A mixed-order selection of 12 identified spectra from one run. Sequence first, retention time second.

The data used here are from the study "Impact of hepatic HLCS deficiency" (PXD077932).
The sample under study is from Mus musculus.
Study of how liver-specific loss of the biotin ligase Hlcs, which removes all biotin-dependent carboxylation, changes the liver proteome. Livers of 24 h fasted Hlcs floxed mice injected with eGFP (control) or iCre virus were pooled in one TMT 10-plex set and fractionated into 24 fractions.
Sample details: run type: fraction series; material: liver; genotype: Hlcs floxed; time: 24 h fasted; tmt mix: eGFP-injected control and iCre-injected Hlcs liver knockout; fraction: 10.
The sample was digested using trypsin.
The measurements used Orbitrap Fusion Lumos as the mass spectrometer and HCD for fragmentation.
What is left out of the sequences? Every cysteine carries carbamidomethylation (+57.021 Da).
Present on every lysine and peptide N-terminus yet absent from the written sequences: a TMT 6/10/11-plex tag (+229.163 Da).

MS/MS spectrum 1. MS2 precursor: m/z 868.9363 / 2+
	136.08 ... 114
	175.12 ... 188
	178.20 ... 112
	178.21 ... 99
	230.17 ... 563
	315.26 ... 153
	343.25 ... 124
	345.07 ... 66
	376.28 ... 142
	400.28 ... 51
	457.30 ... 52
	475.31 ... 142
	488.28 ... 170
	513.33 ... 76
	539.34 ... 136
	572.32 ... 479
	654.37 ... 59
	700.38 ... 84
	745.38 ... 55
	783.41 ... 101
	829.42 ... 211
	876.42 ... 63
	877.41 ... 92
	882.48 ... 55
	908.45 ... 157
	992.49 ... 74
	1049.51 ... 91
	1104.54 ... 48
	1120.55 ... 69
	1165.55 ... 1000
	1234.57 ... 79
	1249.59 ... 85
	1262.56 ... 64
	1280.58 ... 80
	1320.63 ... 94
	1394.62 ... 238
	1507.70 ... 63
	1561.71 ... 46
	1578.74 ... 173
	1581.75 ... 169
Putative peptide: IGGDGAEYGAEALER
P(correct): 0.99
Also possible: -
Fragment ions: 136.08 is immonium Y; 175.12 is y1; 230.17 is intact tag; 315.26 is a1; 343.25 is b1; 400.28 is b2; 457.30 is b3; 488.28 is y4; 572.32 is b4; 700.38 is b6; 745.38 is y7; 829.42 is b7; 908.45 is y8; 992.49 is b8; 1049.51 is b9; 1120.55 is b10; 1165.55 is y11; 1249.59 is b11; 1262.56 is y12-18; 1280.58 is y12; 1320.63 is b12; 1394.62 is y14
Recorded at 55.3 min

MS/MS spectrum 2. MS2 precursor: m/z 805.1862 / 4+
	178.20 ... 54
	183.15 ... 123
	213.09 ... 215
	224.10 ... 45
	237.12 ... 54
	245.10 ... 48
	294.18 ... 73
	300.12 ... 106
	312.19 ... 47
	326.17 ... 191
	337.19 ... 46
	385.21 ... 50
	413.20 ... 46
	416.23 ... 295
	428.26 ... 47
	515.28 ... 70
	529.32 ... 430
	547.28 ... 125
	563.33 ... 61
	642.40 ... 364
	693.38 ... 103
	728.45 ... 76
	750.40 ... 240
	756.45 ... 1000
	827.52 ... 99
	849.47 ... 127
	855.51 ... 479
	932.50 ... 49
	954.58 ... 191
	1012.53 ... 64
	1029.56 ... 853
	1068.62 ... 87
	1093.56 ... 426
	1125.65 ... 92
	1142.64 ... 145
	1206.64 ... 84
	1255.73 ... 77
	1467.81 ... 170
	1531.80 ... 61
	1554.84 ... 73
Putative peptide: ADIINVVNGPITYSPDILPM[Oxidation]VGPHQGVR
P(correct): 0.99
Also possible: -
Fragment ions: 213.09 is int. PD; 245.10 is int. PM[Oxidation]; 294.18 is int. PIT-18; 300.12 is int. SPD; 312.19 is int. PIT; 326.17 is int. PDI; 413.20 is int. SPDI; 416.23 is b2; 515.28 is y10-64^2; 529.32 is b3; 547.28 is y10^2; 642.40 is b4; 693.38 is y6; 728.45 is a5; 750.40 is y7; 756.45 is b5; 827.52 is a6; 849.47 is y8; 855.51 is b6; 932.50 is y9-64; 954.58 is b7; 1029.56 is y10-64; 1068.62 is b8; 1093.56 is y10; 1125.65 is b9; 1142.64 is y11-64; 1206.64 is y11; 1255.73 is y12-64; 1467.81 is y14-64; 1531.80 is y14; 1554.84 is y15-64
Recorded at 68.3 min

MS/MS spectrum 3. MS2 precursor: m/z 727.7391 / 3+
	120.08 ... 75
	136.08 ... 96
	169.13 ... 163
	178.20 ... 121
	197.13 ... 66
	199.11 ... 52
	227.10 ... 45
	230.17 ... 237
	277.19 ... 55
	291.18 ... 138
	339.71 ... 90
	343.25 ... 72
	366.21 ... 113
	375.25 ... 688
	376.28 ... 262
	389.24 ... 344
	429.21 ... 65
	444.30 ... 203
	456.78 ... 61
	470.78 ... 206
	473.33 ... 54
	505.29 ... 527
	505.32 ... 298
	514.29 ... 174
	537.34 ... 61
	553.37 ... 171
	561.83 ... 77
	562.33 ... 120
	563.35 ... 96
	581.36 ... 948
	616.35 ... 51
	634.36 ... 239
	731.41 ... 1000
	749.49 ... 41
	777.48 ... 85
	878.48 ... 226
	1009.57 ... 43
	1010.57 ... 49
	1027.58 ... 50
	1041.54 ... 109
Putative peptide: ITHPVYSLYFPEEK
P(correct): 0.99
Also possible: -
Fragment ions: 120.08 is immonium F; 136.08 is immonium Y; 169.13 is int. PV-28; 197.13 is int. PV; 199.11 is int. PE-28; 227.10 is int. PE; 230.17 is intact tag; 291.18 is b3^2; 339.71 is b4^2; 343.25 is b1; 366.21 is y4^2; 376.28 is y1; 389.24 is b5^2; 444.30 is b2; 470.78 is b6^2; 505.29 is b7-18^2; 505.32 is y2; 514.29 is b7^2; 553.37 is a3; 561.83 is b8-18^2; 563.35 is b3-18; 581.36 is b3; 616.35 is y3-18; 634.36 is y3; 731.41 is y4; 749.49 is a5; 777.48 is b5; 878.48 is y5; 1009.57 is b7-18; 1010.57 is b7-18 M+1; 1027.58 is b7; 1041.54 is y6
Recorded at 62.4 min

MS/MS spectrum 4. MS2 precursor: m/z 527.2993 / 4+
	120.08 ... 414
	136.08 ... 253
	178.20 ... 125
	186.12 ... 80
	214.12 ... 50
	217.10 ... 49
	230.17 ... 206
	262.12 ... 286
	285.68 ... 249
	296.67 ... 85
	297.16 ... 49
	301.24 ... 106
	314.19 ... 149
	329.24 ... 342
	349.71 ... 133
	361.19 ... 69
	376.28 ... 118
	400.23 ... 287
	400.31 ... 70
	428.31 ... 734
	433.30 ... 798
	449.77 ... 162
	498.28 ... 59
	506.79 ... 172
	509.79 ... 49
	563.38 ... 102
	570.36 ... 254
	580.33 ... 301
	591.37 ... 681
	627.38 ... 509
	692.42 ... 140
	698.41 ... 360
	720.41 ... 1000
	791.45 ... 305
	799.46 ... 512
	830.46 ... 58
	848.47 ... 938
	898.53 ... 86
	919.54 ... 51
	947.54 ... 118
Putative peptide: VVYEAGVFNVTAGHGK
P(correct): 0.99
Also possible: -
Fragment ions: 120.08 is immonium F; 136.08 is immonium Y; 186.12 is int. NV-28; 214.12 is int. NV; 230.17 is intact tag; 262.12 is int. FN; 285.68 is y3^2; 301.24 is a1; 314.19 is y4^2; 329.24 is b1; 349.71 is y5^2; 361.19 is int. VFN; 376.28 is y1; 400.23 is y6^2; 400.31 is a2; 428.31 is b2; 433.30 is y2; 449.77 is y7^2; 498.28 is y8-17^2; 506.79 is y8^2; 563.38 is a3; 570.36 is y3; 580.33 is y9^2; 591.37 is b3; 627.38 is y4; 692.42 is a4; 698.41 is y5; 720.41 is b4; 791.45 is b5; 799.46 is y6; 830.46 is b6-18; 848.47 is b6; 898.53 is y7; 919.54 is a7; 947.54 is b7
Recorded at 58.5 min

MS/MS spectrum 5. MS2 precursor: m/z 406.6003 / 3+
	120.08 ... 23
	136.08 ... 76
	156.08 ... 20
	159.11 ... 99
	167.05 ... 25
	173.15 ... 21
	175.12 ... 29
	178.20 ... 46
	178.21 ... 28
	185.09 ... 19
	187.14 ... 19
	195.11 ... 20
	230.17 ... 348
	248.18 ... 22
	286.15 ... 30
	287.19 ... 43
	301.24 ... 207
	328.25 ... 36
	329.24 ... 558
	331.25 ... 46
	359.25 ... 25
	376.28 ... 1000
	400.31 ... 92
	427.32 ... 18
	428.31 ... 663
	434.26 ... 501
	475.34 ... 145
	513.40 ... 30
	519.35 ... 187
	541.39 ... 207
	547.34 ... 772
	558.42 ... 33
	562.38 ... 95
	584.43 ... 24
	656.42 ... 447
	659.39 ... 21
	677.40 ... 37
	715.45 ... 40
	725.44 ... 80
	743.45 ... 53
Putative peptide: VVLDSVK
P(correct): 0.99
Also possible: -
Fragment ions: 230.17 is intact tag; 301.24 is a1; 329.24 is b1; 359.25 is y1-17; 376.28 is y1; 400.31 is a2; 428.31 is b2; 475.34 is y2; 513.40 is a3; 541.39 is b3; 562.38 is y3; 656.42 is b4; 659.39 is y4-18; 677.40 is y4; 715.45 is a5; 725.44 is b5-18; 743.45 is b5
Recorded at 53.4 min

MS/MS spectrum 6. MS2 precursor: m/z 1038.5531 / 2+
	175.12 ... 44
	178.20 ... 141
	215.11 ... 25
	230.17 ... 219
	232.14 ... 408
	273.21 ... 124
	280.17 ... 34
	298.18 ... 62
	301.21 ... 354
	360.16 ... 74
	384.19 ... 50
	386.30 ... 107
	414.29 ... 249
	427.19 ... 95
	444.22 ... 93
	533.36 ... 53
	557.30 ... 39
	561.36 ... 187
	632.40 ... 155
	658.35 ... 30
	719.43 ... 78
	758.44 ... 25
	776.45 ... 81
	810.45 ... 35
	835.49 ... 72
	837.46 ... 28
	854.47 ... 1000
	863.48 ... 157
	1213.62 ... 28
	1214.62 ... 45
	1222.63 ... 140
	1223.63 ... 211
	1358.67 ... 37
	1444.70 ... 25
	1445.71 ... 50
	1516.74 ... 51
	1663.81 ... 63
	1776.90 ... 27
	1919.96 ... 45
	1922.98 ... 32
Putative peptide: AIFASGSPFDPVTLPDGR
P(correct): 0.99
Also possible: -
Fragment ions: 175.12 is y1; 215.11 is y2-17; 230.17 is intact tag; 232.14 is y2; 273.21 is a1; 280.17 is int. PVT-18; 298.18 is int. PVT; 301.21 is b1; 360.16 is int. PFD; 386.30 is a2; 414.29 is b2; 427.19 is y4-17; 444.22 is y4; 533.36 is a3; 557.30 is y5; 561.36 is b3; 632.40 is b4; 658.35 is y6; 719.43 is b5; 758.44 is b6-18; 776.45 is b6; 835.49 is a7; 854.47 is y8; 863.48 is b7; 1213.62 is y11; 1222.63 is b10; 1223.63 is b10 M+1; 1444.70 is y14
Recorded at 69.2 min

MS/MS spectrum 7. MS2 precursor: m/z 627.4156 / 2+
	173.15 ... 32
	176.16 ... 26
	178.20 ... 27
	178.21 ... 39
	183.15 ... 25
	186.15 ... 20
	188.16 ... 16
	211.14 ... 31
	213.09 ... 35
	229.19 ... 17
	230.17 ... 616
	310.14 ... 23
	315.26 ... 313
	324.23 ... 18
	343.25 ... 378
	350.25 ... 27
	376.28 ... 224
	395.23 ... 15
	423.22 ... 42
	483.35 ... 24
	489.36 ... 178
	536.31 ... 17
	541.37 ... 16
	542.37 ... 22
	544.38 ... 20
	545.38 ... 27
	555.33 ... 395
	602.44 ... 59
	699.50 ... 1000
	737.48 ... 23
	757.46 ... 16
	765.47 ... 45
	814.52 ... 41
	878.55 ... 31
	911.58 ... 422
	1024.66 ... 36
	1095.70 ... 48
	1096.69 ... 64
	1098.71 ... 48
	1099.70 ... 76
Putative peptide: LPDPLLK
P(correct): 0.99
Also possible: -
Fragment ions: 183.15 is int. PL-28; 211.14 is int. PL; 213.09 is int. PD; 230.17 is intact tag; 310.14 is int. PDP; 315.26 is a1; 324.23 is int. PLL; 343.25 is b1; 350.25 is y4^2; 376.28 is y1; 423.22 is int. PDPL; 489.36 is y2; 536.31 is int. PDPLL; 555.33 is b3; 602.44 is y3; 699.50 is y4; 737.48 is a5; 765.47 is b5; 814.52 is y5; 878.55 is b6; 911.58 is y6
Recorded at 63.5 min

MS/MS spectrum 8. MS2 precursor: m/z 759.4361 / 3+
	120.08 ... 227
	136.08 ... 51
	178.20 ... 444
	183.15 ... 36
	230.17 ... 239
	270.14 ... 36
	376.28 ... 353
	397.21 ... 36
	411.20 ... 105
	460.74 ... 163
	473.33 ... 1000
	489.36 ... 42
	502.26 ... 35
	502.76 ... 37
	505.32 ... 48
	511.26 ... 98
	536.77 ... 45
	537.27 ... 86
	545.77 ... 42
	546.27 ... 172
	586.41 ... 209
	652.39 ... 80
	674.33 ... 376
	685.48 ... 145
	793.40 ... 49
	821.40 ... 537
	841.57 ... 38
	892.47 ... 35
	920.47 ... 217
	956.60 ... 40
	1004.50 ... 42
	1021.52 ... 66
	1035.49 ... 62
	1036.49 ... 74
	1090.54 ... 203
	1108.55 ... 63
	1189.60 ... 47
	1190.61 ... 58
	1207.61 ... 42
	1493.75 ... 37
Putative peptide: NSDQFVTSVLDGVVLPK
P(correct): 0.99
Also possible: -
Fragment ions: 120.08 is immonium F; 230.17 is intact tag; 376.28 is y1; 473.33 is y2; 546.27 is b3; 586.41 is y3; 674.33 is b4; 685.48 is y4; 793.40 is a5; 821.40 is b5; 841.57 is y6; 892.47 is a6; 920.47 is b6; 956.60 is y7; 1021.52 is b7; 1090.54 is b8-18; 1108.55 is b8; 1189.60 is b9-18; 1190.61 is b9-18 M+1; 1207.61 is b9
Recorded at 74.7 min

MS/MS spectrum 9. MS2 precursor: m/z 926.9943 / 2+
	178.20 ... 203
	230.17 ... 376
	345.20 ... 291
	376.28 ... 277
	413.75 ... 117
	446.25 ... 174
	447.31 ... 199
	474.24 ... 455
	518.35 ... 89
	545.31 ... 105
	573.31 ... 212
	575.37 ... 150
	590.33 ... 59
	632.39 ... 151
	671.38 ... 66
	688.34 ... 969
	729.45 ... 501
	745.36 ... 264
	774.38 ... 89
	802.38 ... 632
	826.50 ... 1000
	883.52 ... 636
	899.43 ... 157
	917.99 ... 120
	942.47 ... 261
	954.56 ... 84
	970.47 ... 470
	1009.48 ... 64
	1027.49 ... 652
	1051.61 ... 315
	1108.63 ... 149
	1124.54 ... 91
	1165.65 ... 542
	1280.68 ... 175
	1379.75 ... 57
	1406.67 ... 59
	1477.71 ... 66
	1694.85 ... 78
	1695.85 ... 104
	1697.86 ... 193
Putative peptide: DEVDGGPAGPPGGAAK
P(correct): 0.99
Also possible: -
Fragment ions: 230.17 is intact tag; 345.20 is b1; 376.28 is y1; 446.25 is a2; 447.31 is y2; 474.24 is b2; 518.35 is y3; 545.31 is a3; 573.31 is b3; 575.37 is y4; 632.39 is y5; 688.34 is b4; 729.45 is y6; 745.36 is b5; 774.38 is a6; 802.38 is b6; 826.50 is y7; 883.52 is y8; 899.43 is b7; 917.99 is prec-18^2; 942.47 is a8; 954.56 is y9; 970.47 is b8; 1009.48 is b9-18; 1027.49 is b9; 1051.61 is y10; 1108.63 is y11; 1124.54 is b10; 1165.65 is y12; 1280.68 is y13; 1379.75 is y14; 1406.67 is b14; 1477.71 is b15
Recorded at 36.1 min

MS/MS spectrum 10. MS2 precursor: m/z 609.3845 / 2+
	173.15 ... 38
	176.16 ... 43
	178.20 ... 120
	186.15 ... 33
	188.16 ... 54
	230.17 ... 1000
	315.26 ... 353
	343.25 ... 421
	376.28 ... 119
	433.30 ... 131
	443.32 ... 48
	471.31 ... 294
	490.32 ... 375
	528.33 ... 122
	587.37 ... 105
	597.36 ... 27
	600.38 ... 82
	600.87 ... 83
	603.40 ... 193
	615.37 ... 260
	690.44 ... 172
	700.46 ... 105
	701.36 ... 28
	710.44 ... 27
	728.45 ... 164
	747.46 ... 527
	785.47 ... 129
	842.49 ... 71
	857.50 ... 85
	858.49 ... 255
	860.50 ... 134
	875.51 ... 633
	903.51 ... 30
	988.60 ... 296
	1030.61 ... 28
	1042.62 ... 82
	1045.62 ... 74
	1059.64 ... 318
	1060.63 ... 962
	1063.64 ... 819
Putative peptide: IQGSLGGK
P(correct): 0.99
Also possible: -
Fragment ions: 230.17 is intact tag; 315.26 is a1; 343.25 is b1; 376.28 is y1; 433.30 is y2; 443.32 is a2; 471.31 is b2; 490.32 is y3; 528.33 is b3; 587.37 is a4; 597.36 is b4-18; 600.38 is prec-18^2; 600.87 is prec-17^2; 603.40 is y4; 615.37 is b4; 690.44 is y5; 700.46 is a5; 710.44 is b5-18; 728.45 is b5; 747.46 is y6; 785.47 is b6; 842.49 is b7; 857.50 is y7-18; 858.49 is y7-17; 875.51 is y7
Recorded at 41.8 min

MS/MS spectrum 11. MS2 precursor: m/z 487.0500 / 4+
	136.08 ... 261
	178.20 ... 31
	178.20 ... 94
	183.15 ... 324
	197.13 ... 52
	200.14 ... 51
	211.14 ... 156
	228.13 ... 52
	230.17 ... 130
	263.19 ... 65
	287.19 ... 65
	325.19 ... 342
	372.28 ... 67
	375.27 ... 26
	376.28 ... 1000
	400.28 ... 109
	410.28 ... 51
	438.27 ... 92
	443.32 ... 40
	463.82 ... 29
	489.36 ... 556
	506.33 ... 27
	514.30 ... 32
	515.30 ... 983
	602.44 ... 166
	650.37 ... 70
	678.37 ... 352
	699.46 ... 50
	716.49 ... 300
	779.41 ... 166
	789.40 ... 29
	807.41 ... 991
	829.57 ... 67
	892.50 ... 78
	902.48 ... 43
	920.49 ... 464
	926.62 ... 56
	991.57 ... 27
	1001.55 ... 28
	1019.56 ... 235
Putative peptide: GIDYEIVPINLIK
P(correct): 0.99
Also possible: -
Fragment ions: 136.08 is immonium Y; 183.15 is int. PI-28; 197.13 is int. VP; 200.14 is int. IN-28; 211.14 is int. PI; 228.13 is int. IN; 230.17 is intact tag; 287.19 is b1; 325.19 is int. PIN; 372.28 is a2; 376.28 is y1; 400.28 is b2; 438.27 is int. PINL; 463.82 is y6^2; 489.36 is y2; 515.30 is b3; 602.44 is y3; 650.37 is a4; 678.37 is b4; 699.46 is y4-17; 716.49 is y4; 779.41 is a5; 789.40 is b5-18; 807.41 is b5; 829.57 is y5; 892.50 is a6; 902.48 is b6-18; 920.49 is b6; 926.62 is y6; 991.57 is a7; 1001.55 is b7-18; 1019.56 is b7
Recorded at 73.1 min

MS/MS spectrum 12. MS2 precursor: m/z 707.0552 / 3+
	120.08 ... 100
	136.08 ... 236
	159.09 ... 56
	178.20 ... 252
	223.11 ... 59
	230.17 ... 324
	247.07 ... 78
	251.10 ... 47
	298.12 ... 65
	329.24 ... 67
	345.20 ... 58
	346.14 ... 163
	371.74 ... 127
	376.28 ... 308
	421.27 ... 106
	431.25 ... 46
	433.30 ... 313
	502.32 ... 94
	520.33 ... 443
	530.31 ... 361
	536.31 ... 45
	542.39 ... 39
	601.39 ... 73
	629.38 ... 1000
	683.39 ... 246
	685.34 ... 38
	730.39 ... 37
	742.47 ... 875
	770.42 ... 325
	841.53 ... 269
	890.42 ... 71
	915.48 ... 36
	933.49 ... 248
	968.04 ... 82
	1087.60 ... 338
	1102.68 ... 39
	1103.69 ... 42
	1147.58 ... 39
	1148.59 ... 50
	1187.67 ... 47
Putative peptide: GSGVVIVMDVYSYSGK
P(correct): 0.99
Also possible: -
Fragment ions: 136.08 is immonium Y; 223.11 is int. YS-28; 230.17 is intact tag; 247.07 is int. MD; 251.10 is int. YS; 346.14 is int. VMD; 376.28 is y1; 431.25 is b3; 433.30 is y2; 502.32 is y3-18; 520.33 is y3; 530.31 is b4; 601.39 is a5; 629.38 is b5; 683.39 is y4; 742.47 is b6; 770.42 is y5; 841.53 is b7; 915.48 is y6-18; 933.49 is y6; 1087.60 is b9; 1147.58 is y8; 1148.59 is y8 M+1
Recorded at 69.9 min